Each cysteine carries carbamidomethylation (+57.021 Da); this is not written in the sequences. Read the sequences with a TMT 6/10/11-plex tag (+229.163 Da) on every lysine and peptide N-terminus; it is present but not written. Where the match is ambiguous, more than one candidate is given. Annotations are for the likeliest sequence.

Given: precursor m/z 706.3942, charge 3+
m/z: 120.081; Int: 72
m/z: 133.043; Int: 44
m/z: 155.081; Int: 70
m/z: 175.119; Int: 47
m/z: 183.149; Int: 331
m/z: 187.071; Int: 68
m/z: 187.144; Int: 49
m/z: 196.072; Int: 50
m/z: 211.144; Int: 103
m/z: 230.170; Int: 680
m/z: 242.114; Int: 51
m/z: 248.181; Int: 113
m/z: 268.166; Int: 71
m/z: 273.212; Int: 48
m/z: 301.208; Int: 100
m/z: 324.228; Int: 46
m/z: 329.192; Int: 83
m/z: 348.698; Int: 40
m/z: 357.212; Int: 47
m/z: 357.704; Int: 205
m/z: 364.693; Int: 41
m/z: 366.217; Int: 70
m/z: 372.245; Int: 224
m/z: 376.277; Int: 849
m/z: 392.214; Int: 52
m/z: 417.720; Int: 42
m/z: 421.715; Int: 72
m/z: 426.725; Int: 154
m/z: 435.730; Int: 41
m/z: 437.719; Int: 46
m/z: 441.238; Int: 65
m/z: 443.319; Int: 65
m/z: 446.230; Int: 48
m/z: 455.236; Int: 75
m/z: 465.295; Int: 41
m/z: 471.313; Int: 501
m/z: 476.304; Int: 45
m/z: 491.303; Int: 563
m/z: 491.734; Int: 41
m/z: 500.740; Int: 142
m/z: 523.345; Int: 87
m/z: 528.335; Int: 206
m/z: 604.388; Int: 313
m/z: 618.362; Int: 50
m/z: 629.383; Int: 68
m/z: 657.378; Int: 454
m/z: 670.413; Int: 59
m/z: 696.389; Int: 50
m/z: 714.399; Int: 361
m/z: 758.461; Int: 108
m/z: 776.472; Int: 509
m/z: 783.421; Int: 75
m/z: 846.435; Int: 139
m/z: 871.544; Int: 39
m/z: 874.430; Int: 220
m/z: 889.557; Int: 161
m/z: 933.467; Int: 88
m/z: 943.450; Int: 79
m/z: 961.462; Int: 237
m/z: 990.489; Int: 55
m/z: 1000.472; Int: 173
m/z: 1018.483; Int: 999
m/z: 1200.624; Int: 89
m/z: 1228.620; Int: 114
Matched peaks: 133.04 imm(C(cam)), 155.08 int(GP), 183.15 int(PL-CO), 187.07 int(GE), 211.14 int(PL), 230.17 tag ion, 242.11 int(SGP), 268.17 int(GPL), 273.21 a1, 301.21 b1, 324.23 int(PLL), 372.25 b2, 376.28 y1, 443.32 a3, 471.31 b3, 491.30 y2, 528.34 b4, 604.39 y3, 629.38 a5, 657.38 b5, 696.39 b6-H2O, 714.40 b6, 758.46 y5-H2O, 776.47 y5, 846.44 a7, 871.54 y6-H2O, 874.43 b7, 889.56 y6, 933.47 a8, 943.45 b8-H2O, 961.46 b8, 990.49 a9, 1000.47 b9-H2O, 1018.48 b9, 1200.62 a11, 1228.62 b11
Rank 1: AAVGEGCSGPLLATLDK
Confidence in the match: 99%
Modifications: only the fixed ones | Formula: C86[13C]8H159N21[15N]2O29S | Share of listed intensity explained: 81% | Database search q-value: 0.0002 | From protein: Fucose kinase (Fcsk, A0ABK0LNN2) | Protein positions: 625-641 | Observed mass: 2116.161 Da

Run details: The sample under study is from Rattus norvegicus. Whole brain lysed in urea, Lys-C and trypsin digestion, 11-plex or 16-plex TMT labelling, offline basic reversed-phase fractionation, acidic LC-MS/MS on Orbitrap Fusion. Sample conditions: material: whole brain. Protein digestion was performed with trypsin. The fragmentation method was HCD, and the measurements were made on Orbitrap Fusion.